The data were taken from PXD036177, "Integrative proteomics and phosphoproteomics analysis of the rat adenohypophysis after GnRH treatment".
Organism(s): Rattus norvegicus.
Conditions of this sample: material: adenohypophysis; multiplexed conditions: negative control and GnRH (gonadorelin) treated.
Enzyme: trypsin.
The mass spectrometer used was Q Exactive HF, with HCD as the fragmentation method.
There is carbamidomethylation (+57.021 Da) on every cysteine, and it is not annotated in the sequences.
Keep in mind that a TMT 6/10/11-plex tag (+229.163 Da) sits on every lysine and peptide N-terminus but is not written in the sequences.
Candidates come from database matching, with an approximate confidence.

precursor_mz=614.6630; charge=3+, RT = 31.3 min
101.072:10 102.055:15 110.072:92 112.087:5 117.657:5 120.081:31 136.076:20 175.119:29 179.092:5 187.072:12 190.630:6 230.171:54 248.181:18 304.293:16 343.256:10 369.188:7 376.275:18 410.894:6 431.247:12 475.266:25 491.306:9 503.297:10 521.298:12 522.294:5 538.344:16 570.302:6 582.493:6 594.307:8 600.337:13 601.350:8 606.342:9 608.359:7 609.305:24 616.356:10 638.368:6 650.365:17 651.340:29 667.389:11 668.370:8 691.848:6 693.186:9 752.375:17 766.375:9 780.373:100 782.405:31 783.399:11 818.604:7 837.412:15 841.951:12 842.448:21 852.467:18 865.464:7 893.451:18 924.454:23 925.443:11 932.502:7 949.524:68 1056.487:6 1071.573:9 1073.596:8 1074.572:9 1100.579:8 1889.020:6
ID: SNYGEIPGQEHLLR (prob. 99%)
Molecular formula: C78[13C]4H129N22[15N]O25; Bond coverage: 9 of 13; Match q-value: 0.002; From protein: Cytospin-A (Specc1l, Q2KN99); Precursor neutral mass: 1840.967 Da; Stretches of unproven order: S1-N2, G8-Q9, H11-L13
Fragment annotation: b5 at 780.373; imm(H) at 110.072; y8 at 949.524; tag ion at 230.171; y1 at 175.119; b4 at 651.340; y8++ at 475.266; imm(Y) at 136.076; y7 at 852.467; b6 at 893.451; y5-NH3 at 650.365; a5 at 752.375; y4 at 538.344; imm(E) at 102.055; internal-GE at 187.072; b2 at 431.247; y5 at 667.389; imm(Q) at 101.072; b3 at 594.307; a6 at 865.464; y8-NH3 at 932.502; imm(R-NH3) at 112.087